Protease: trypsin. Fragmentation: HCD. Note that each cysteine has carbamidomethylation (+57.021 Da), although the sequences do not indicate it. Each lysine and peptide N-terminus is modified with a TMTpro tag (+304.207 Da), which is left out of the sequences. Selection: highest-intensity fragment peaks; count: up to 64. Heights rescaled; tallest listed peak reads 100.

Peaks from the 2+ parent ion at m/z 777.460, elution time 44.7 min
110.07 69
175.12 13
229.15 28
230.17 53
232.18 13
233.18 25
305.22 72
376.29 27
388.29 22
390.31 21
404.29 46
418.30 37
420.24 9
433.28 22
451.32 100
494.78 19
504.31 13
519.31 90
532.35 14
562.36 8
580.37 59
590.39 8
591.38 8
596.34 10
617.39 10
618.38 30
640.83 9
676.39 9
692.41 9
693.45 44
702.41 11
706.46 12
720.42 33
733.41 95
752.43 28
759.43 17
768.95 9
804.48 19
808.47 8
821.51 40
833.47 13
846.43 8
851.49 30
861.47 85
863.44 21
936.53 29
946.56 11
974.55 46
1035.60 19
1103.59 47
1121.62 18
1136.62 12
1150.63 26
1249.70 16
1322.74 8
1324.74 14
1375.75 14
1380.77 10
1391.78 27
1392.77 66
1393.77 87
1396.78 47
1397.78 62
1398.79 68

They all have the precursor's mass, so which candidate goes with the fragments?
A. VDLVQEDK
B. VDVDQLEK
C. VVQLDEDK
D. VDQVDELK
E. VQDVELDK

(B)
b and y ions matched: 6 for A, 14 for B, 4 for C, 9 for D and 6 for E.

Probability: 0.99
Matched peaks: tag ion at 305.22; a1 at 376.29; b1 at 404.29; y1 at 451.32; b2 at 519.31; y2-H2O at 562.36; y2 at 580.37; b3 at 618.38; y3 at 693.45; b4 at 733.41; p-NH3^2 at 768.95; y4-NH3 at 804.48; y4 at 821.51; a5 at 833.47; b5 at 861.47; y5 at 936.53; a6 at 946.56; b6 at 974.55; y6 at 1035.60; b7 at 1103.59; y7 at 1150.63